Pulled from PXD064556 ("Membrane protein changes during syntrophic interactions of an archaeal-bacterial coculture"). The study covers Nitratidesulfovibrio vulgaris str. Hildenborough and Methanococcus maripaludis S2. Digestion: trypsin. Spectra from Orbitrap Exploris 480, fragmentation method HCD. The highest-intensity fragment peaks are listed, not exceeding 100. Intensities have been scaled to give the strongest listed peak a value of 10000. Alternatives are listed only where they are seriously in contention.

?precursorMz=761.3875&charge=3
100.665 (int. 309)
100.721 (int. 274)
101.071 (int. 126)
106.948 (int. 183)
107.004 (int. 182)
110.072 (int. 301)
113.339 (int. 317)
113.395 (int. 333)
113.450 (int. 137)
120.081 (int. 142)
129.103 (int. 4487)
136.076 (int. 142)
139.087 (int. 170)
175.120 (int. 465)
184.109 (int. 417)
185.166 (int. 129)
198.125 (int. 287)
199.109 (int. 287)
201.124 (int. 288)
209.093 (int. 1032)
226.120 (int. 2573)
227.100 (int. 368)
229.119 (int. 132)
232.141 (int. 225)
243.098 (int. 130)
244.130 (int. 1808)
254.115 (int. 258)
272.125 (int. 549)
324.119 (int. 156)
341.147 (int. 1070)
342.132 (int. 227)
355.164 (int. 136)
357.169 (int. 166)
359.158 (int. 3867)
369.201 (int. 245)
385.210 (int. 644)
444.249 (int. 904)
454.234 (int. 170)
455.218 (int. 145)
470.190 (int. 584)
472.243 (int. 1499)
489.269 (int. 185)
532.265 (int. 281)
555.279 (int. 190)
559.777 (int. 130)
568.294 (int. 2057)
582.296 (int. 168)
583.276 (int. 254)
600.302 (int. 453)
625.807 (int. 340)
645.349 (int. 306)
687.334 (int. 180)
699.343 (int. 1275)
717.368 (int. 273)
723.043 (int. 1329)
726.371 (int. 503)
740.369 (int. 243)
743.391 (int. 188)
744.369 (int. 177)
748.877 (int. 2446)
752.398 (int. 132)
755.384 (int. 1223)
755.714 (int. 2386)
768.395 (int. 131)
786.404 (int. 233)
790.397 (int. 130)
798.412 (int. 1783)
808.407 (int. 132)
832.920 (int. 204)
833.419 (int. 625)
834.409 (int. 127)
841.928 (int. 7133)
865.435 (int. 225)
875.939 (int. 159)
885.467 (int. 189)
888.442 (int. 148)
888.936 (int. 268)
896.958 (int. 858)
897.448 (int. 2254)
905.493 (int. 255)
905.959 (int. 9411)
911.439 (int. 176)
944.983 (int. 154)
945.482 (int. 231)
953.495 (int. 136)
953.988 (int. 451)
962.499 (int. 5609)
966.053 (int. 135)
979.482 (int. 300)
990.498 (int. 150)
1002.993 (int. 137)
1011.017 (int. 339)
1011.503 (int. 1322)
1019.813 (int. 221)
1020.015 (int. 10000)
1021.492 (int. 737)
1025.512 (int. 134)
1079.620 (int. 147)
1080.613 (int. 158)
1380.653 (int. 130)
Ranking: {"DKDIQSVVFDRNGYLYHGR": "confident"}
Mods: none | Theoretical neutral mass: 2281.1240 Da | Error: +7.3 ppm | Backbone bonds with an ion: 18 of 18 | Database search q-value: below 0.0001 | Precursor neutral mass: 2281.141 Da
Peaks accounted for:
101.071 → imm. Q
110.072 → imm. H
120.081 → imm. F
136.076 → imm. Y
175.120 → y1+
201.124 → DI-CO internal
226.120 → b2-H2O+
229.119 → DI internal
232.141 → y2+
244.130 → b2+
341.147 → b3-H2O+
342.132 → b3-NH3+
359.158 → b3+
369.201 → y3+
444.249 → a4+
454.234 → b4-H2O+
455.218 → b4-NH3+
472.243 → b4+
532.265 → y4+
559.777 → y9-NH3++
568.294 → y9++
582.296 → b5-H2O+
583.276 → b5-NH3+
600.302 → b5+
625.807 → y10++
645.349 → y5+
687.334 → b6+
699.343 → y11++
723.043 → y18+++
740.369 → y12-NH3++
748.877 → y12++
755.384 → precursor-H2O+++
755.714 → precursor-NH3+++
768.395 → b7-H2O+
786.404 → b7+
798.412 → y13++
808.407 → y6+
832.920 → y14-H2O++
833.419 → y14-NH3++
841.928 → y14++
865.435 → y7+
875.939 → b15++
885.467 → b8+
896.958 → y15-H2O++
897.448 → y15-NH3++
905.959 → y15++
953.495 → y16-H2O++
953.988 → y16-NH3++
962.499 → y16++
979.482 → y8+
1011.017 → y17-H2O++
1011.503 → y17-NH3++
1020.015 → y17++
1380.653 → y11-NH3+